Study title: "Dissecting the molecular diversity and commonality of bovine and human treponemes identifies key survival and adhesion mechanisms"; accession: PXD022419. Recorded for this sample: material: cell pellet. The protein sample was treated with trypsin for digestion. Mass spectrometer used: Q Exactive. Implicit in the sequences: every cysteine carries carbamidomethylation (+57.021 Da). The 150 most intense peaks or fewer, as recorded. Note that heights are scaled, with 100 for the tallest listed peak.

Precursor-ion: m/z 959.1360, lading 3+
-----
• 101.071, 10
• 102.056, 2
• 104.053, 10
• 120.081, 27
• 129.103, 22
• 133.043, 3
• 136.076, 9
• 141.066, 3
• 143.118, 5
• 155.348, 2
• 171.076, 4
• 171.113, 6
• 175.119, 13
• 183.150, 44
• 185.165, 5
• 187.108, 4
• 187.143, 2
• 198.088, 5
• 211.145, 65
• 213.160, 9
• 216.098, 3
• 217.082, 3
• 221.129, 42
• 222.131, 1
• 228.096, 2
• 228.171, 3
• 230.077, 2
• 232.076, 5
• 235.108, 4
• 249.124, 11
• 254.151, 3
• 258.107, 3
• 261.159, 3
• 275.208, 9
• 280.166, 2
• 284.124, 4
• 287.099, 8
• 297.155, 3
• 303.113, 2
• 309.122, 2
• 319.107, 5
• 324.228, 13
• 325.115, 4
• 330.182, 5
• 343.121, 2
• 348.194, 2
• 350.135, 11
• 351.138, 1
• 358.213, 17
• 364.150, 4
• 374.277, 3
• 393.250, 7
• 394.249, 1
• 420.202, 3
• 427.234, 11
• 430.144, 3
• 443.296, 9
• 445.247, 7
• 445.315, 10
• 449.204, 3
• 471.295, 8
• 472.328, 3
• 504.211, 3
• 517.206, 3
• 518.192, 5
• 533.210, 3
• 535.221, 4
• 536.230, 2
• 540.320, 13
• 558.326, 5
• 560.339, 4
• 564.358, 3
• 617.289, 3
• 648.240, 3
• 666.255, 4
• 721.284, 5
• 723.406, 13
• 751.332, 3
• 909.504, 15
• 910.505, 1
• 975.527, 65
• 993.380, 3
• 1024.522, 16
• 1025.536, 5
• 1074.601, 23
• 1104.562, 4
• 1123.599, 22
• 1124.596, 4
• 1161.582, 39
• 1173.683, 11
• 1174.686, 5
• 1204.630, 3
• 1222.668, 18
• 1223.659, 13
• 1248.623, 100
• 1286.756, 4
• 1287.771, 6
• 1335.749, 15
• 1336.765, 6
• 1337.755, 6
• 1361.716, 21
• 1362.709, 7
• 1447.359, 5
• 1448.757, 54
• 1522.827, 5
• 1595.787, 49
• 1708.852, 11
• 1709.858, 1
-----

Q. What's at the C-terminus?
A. That is lysine (K).

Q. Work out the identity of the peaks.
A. y2 +KK = 275.208, y3 +V = 374.277, y4 +A = 445.315, y5 +D = 560.339, y6 +Y = 723.406, y8 +SV = 909.504, y9 +D = 1024.522, y10 +V = 1123.599, y11 +V = 1222.668, y12 +I = 1335.749, b2 +TF = 249.124, b3 +D = 364.150, b5 +NG = 535.221, b6 +M = 666.255, y1-H2O = 129.103, b5-H2O = 517.206, b5-NH3 = 518.192, b6-H2O = 648.240, b9-NH3 = 993.380, a2 = 221.129, internal DNG = 287.099, internal NGM = 303.113, internal CAS = 319.107, internal YDA = 350.135, internal VYDA = 449.204, Imm-Q = 101.071, Imm-E = 102.056, Imm-M = 104.053, Imm-F = 120.081, Imm-C(cam) = 133.043, Imm-Y = 136.076, a2 13C = 222.131, internal YDA 13C = 351.138, b5 13C = 536.230, y8 13C = 910.505, y10 13C = 1124.596

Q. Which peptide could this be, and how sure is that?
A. TFDNGMICASEQSVIVVDSVYDAVKK (0.99)
Further peaks fit a co-eluting peptide: LPIFSISGEPYNELLAR (2+, m/z 960.02): y1 = 175.119, b2 = 211.145, b3 = 324.228, b4 = 471.295, b5 = 558.326, y8 = 975.527, y9 = 1104.562, y10 = 1161.582, b11 = 1204.630, y11 = 1248.623